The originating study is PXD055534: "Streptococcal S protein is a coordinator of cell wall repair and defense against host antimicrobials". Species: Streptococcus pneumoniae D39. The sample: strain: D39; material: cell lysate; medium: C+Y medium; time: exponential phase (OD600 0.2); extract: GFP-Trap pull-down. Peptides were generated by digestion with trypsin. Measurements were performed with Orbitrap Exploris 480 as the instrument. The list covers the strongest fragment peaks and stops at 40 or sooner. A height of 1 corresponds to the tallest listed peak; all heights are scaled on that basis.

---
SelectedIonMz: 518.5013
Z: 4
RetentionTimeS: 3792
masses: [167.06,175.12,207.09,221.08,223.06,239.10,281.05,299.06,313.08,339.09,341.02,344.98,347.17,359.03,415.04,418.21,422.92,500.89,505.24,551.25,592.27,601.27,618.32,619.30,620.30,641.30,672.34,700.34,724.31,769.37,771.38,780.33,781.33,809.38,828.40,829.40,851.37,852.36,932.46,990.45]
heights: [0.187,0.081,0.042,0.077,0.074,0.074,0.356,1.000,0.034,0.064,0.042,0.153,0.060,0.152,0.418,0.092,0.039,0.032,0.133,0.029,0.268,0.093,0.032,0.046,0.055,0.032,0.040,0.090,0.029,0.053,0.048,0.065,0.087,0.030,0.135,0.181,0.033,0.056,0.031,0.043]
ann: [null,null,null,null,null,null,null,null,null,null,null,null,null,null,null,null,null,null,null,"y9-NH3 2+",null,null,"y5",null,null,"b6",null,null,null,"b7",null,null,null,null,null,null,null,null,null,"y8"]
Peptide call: VADHFAQIAQDEQDAERK, 60%
Precursor neutral mass: 2069.976 Da